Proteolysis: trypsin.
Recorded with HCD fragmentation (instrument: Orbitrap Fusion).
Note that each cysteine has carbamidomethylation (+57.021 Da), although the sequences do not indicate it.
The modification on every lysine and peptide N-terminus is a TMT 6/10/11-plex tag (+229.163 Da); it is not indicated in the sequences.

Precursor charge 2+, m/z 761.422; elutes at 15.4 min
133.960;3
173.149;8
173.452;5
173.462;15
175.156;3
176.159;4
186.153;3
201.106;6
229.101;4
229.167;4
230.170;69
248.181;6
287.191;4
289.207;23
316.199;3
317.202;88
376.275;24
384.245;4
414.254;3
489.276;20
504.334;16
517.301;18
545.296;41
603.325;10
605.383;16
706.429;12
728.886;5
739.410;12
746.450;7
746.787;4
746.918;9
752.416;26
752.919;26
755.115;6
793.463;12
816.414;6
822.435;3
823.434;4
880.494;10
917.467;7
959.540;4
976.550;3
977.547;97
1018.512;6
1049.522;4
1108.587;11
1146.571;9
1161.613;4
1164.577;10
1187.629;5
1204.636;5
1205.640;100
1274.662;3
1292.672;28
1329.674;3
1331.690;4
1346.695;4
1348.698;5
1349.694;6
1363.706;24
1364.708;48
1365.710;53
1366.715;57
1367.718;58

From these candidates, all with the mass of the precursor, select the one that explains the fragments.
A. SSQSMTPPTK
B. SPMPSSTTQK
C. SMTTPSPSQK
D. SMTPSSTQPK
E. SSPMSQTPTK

Answer B: SPMPSSTTQK. The b and y ion matches total 5 for A, 18 for B, 7 for C, 6 for D and 5 for E.

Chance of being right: 99%
Marked peaks:
  1205.640 y9
  977.547 y7
  317.202 b1
  230.170 whole tag
  545.296 b3
  752.919 parent-H2O++ iso1
  752.416 parent-H2O++
  376.275 y1
  289.207 a1
  489.276 y7++
  517.301 a3
  504.334 y2
  605.383 y3
  706.429 y4
  793.463 y5
  1108.587 y8
  880.494 y6
  603.325 y9++
  1146.571 b9
  917.467 b7
  1018.512 b8
  816.414 b6
  201.106 int. PM-CO
  1187.629 y9-H2O
  229.101 int. PM
  959.540 y7-H2O
  414.254 b2